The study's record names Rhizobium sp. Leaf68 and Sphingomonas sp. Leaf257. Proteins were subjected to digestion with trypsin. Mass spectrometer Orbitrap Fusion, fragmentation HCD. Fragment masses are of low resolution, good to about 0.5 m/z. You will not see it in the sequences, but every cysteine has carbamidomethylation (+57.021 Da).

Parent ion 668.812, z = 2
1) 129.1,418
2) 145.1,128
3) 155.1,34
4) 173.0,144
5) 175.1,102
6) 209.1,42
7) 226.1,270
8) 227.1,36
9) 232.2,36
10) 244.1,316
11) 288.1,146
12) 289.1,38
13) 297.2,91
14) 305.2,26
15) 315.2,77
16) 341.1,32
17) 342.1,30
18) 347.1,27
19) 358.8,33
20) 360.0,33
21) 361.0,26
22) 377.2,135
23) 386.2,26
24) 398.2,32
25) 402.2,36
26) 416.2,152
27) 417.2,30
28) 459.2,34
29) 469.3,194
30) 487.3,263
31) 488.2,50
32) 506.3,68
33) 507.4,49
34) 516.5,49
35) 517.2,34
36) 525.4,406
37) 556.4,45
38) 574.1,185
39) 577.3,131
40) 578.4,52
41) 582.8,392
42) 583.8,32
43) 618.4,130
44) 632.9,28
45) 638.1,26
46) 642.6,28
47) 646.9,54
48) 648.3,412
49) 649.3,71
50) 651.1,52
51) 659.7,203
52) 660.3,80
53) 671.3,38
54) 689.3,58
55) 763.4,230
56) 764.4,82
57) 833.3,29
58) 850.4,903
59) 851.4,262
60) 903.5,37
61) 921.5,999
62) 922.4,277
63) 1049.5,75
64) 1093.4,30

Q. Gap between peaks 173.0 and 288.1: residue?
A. Taking the difference yields 115.1, in agreement with aspartate (D), residue mass 115.0.

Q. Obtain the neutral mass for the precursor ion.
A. Mass (neutral) 1335.609 Da, computed as (m/z − 1.00728) × 2.

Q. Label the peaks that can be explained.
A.
y9	921.5
y8	850.4
y6	648.3
y10++	525.4
y11++	582.8
y9 isotope	922.4
b5	487.3
y8 isotope	851.4
y7	763.4
p-H2O++	659.7
b5-H2O	469.3
b4	416.2
b3	288.1
b2	173.0
y3	377.2
y5	577.3
y12++	618.4
a2	145.1
y1	175.1
y7 isotope	764.4
y10	1049.5
y6 isotope	649.3
y4	506.3
b7	689.3
y5 isotope	578.4
b6-H2O	556.4
b7-H2O	671.3
b2-H2O	155.1
a5	459.2
b4-H2O	398.2
b4 isotope	417.2
y8-NH3	833.3

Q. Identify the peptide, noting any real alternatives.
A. TADKASDAAEAMR, probability 0.99

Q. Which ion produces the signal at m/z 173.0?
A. What appears at m/z 173.0 is b2, namely the first 2 residues (TA), charge 1+.

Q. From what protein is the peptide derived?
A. Acetyl-coenzyme A carboxylase carboxyl transferase subunit alpha (accA, A0ABU5LLX7, Sphingomonas sanguinis), residues 237 to 249.